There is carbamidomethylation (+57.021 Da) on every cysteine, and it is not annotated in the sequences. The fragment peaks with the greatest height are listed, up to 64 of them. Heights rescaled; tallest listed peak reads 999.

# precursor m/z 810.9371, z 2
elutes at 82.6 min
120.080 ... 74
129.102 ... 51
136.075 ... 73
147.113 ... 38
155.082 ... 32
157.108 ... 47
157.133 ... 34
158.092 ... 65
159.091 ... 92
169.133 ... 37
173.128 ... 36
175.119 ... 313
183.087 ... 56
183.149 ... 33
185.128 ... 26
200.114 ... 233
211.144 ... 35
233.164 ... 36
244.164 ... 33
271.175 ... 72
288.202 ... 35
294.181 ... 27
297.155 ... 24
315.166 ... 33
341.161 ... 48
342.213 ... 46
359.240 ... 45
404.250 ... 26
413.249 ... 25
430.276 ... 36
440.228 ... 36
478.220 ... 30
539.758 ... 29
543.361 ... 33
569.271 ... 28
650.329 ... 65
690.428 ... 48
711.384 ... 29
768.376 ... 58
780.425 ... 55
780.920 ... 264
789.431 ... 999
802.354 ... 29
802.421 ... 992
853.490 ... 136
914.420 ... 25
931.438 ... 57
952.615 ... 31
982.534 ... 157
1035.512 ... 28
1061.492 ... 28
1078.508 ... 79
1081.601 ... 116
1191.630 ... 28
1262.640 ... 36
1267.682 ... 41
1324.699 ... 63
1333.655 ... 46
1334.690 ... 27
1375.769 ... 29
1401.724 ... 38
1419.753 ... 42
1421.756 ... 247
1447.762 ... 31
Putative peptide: (+43.01)-RPGWVEYFIAALR, probability 0.99
Calculated monoisotopic mass: 1619.8572 Da; Matched intensity: 62%; Protein: Mitochondrial antiviral-signaling protein (MAVS, Q7Z434); Position in protein: 65-77; Species: Homo sapiens; Measured neutral mass: 1619.860 Da
Fragment ions:
120.080 ... 74 F immonium
129.102 ... 51 ?
136.075 ... 73 Y immonium
147.113 ... 38 ?
155.082 ... 32 internal PG
157.108 ... 47 y1-18
157.133 ... 34 internal IA-28
158.092 ... 65 y1-17
159.091 ... 92 W immonium
169.133 ... 37 ?
173.128 ... 36 ?
175.119 ... 313 y1
183.087 ... 56 ?
183.149 ... 33 ?
185.128 ... 26 internal IA
200.114 ... 233 b1
211.144 ... 35 ?
233.164 ... 36 ?
244.164 ... 33 ?
271.175 ... 72 y2-17
288.202 ... 35 y2
294.181 ... 27 ?
297.155 ... 24 ?
315.166 ... 33 ?
341.161 ... 48 internal PGW
342.213 ... 46 y3-17
359.240 ... 45 y3
404.250 ... 26 ?
413.249 ... 25 y4-17
430.276 ... 36 y4
440.228 ... 36 internal PGWV
478.220 ... 30 ?
539.758 ... 29 b8^2+
543.361 ... 33 y5
569.271 ... 28 internal PGWVE
650.329 ... 65 ?
690.428 ... 48 y6
711.384 ... 29 y12^2+
768.376 ... 58 b6
780.425 ... 55 ?
780.920 ... 264 ?
789.431 ... 999 ?
802.354 ... 29 ?
802.421 ... 992 prec-17^2+
853.490 ... 136 y7
914.420 ... 25 b7-17
931.438 ... 57 b7
952.615 ... 31 ?
982.534 ... 157 y8
1035.512 ... 28 ?
1061.492 ... 28 b8-17
1078.508 ... 79 b8
1081.601 ... 116 y9
1191.630 ... 28 ?
1262.640 ... 36 b10
1267.682 ... 41 y10
1324.699 ... 63 y11
1333.655 ... 46 b11
1334.690 ... 27 ?
1375.769 ... 29 ?
1401.724 ... 38 ?
1419.753 ... 42 ?
1421.756 ... 247 y12
1447.762 ... 31 ?

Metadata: Species of origin: Homo sapiens. Conditions of this sample: clinical group: histologically normal; time: adult; material: monocytes; extract: basic reversed-phase peptide fractionation; method: basic reversed-phase fractionation, LTQ Orbitrap Elite; fraction: 06. The digest was prepared with trypsin. The technique used to fragment the peptides was HCD.